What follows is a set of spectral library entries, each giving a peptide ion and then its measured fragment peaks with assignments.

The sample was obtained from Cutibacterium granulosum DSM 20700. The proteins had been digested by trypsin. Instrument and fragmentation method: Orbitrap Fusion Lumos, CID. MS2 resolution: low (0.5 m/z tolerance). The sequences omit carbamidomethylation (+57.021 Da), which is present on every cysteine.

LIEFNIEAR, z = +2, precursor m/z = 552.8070
175.1: 3 "y1+"
199.2: 28 "a2+"
200.2: 3
216.1: 8
227.2: 27 "b2+"
228.2: 3
246.2: 8 "y2+"
356.2: 13 "b3+"
357.2: 3
375.2: 21 "y3+"
426.3: 3
439.6: 6
440.4: 3
445.6: 25
446.4: 3
475.3: 3 "a4+"
486.3: 3
488.3: 8 "y4+"
489.4: 3 "y4+ isotope"
496.1: 10
497.0: 4
503.2: 7 "b4+"
507.5: 4
508.3: 3
514.4: 4
517.3: 5
524.4: 3
534.4: 3
535.5: 3
543.7: 7
544.5: 10
546.4: 4
558.4: 3
588.1: 4
589.3: 3
600.4: 3 "b5-NH3+"
602.4: 13 "y5+"
603.4: 3 "y5+ isotope"
617.4: 3 "b5+"
632.4: 5
640.5: 3
650.5: 3
665.5: 4
671.0: 4
680.4: 5
713.5: 5 "b6-NH3+"
714.6: 4
718.7: 3
719.5: 4
728.1: 25
728.9: 4
730.5: 4 "b6+"
731.4: 5 "y6-H2O+"
749.4: 30 "y6+"
750.5: 10 "y6+ isotope"
775.3: 4
825.0: 4
859.5: 4 "b7+"
860.5: 3
877.7: 3
878.5: 100 "y7+"
879.5: 41 "y7+ isotope"
890.5: 33
891.4: 4
Probability: 99%